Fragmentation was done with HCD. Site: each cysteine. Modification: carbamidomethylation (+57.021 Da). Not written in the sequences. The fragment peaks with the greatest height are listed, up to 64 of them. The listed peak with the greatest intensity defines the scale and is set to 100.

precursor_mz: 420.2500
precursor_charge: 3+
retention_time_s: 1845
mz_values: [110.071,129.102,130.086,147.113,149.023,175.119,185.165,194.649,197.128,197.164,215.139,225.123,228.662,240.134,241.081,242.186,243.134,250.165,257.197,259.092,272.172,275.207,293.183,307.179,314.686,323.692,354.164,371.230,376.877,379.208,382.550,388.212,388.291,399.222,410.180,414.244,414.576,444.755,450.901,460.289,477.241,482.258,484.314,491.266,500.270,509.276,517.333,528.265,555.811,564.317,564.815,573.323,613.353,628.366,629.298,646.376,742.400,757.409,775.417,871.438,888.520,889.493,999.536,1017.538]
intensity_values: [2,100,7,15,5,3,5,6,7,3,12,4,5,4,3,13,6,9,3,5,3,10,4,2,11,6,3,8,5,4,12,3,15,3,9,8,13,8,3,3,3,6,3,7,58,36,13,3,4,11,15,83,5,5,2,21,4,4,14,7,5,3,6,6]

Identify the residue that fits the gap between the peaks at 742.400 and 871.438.
Delta = 129.038; match: glutamine (Q) with deamidation (residue mass 129.043).

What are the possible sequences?
IKEIEEQ(deam)LKK [90%]

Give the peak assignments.
129.102 y1-H2O; 130.086 y1-NH3; 147.113 y1; 194.649 y3 2+; 215.139 EI-CO internal; 225.123 EI-H2O internal; 241.081 EE-H2O internal; 242.186 b2; 243.134 EI internal; 257.197 y2-H2O; 259.092 EE internal; 275.207 y2; 307.179 b5 2+; 314.686 y5-H2O 2+; 323.692 y5 2+; 371.230 b3; 379.208 y6-H2O 2+; 382.550 y9 3+; 388.212 y6 2+; 388.291 y3; 414.244 p-H2O 3+; 444.755 y7 2+; 484.314 b4; 500.270 y8-H2O 2+; 509.276 y8 2+; 517.333 y4; 564.317 y9-H2O 2+; 564.815 y9-NH3 2+; 573.323 y9 2+; 613.353 b5; 628.366 y5-H2O; 646.376 y5; 742.400 b6; 757.409 y6-H2O; 775.417 y6; 871.438 b7; 999.536 y8-H2O; 1017.538 y8